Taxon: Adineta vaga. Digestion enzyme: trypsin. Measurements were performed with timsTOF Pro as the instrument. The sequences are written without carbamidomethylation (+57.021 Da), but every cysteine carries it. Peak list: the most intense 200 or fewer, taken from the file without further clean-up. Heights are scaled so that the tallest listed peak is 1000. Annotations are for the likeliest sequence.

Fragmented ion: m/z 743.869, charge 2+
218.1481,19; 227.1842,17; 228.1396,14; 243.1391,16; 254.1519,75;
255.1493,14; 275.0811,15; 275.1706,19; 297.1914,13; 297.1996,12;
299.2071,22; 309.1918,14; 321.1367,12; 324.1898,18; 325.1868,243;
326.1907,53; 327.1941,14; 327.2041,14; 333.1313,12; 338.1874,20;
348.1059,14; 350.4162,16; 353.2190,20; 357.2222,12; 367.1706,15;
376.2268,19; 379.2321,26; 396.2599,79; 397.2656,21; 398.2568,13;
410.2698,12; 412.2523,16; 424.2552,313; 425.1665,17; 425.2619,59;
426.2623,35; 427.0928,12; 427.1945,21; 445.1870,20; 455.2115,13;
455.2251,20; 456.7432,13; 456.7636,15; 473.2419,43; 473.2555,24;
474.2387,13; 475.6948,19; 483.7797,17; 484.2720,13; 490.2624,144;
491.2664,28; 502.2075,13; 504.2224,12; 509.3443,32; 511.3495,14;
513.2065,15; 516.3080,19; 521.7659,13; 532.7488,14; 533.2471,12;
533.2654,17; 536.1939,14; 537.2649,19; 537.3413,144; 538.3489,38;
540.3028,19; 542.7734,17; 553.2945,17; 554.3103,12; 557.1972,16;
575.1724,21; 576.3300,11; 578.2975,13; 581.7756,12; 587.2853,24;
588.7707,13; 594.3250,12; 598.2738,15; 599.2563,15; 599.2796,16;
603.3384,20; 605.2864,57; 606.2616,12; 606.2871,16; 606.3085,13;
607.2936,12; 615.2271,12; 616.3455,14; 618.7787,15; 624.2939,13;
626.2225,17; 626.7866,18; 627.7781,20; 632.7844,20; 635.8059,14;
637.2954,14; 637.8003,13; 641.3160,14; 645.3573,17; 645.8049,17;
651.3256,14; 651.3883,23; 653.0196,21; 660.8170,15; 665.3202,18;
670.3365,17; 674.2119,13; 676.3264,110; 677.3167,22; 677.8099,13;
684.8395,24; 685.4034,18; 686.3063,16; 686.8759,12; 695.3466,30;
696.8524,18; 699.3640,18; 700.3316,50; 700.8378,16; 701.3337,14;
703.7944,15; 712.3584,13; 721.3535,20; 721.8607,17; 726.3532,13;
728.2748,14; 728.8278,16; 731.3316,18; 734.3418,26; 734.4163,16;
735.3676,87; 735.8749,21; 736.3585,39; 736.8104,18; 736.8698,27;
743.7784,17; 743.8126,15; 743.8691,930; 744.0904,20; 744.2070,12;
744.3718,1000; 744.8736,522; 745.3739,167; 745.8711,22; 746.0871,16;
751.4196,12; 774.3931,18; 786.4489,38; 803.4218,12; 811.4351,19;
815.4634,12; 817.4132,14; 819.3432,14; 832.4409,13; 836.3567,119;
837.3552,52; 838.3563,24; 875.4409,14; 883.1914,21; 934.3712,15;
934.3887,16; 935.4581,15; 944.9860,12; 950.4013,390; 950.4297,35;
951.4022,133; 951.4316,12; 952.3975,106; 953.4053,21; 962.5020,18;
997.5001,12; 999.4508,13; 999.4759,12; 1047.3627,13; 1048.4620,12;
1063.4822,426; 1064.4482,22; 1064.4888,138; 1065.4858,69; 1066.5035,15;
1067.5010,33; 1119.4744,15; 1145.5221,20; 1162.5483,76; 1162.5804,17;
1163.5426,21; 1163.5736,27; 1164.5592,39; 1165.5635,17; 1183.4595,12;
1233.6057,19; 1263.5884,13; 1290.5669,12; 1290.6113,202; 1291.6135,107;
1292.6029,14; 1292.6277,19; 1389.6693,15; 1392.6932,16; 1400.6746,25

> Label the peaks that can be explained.
y2: 218.1481
y3: 275.1706
y5: 490.2624
y6: 605.2864
y7: 676.3264
y8: 836.3567
y9: 950.4013
y9^2: 475.6948
y10: 1063.4822
y11: 1162.5483
y11^2: 581.7756
y12: 1233.6057
y13: 1290.6113
y13^2: 645.8049
y14: 1389.6693
y14^2: 695.3466
b3: 254.1519
b4: 325.1868
b5: 424.2552
b6: 537.3413
b7: 651.3883
y5-NH3: 473.2419
y6-H2O: 587.2853
y8-NH3: 819.3432
y11-NH3: 1145.5221
y13-NH3^2: 637.2954
a4: 297.1914
a5: 396.2599
a6: 509.3443
precursor-NH3^2: 735.3676
precursor^2: 743.8691
int NC: 275.0811
int VIN: 327.2041
b4 13C: 326.1907
b4 13C2: 327.1941
a5 13C: 397.2656
b5 13C: 425.2619
b5 13C2: 426.2623
y5 13C: 491.2664
b6 13C: 538.3489
y6 13C: 606.2871
y6 13C2: 607.2936
y13-NH3^2 13C: 637.8003
precursor-NH3^2 13C: 735.8749
precursor^2 13C: 744.3718
precursor^2 13C2: 744.8736
precursor^2 13C3: 745.3739
y8 13C: 837.3552
y8 13C2: 838.3563
y9 13C: 951.4022
y9 13C2: 952.3975
y9 13C3: 953.4053
y10 13C: 1064.4888
y10 13C2: 1065.4858
y11 13C: 1163.5426
y13 13C: 1291.6135
y13 13C2: 1292.6277

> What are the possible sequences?
PVGAVINCADNTGAK, probability 99%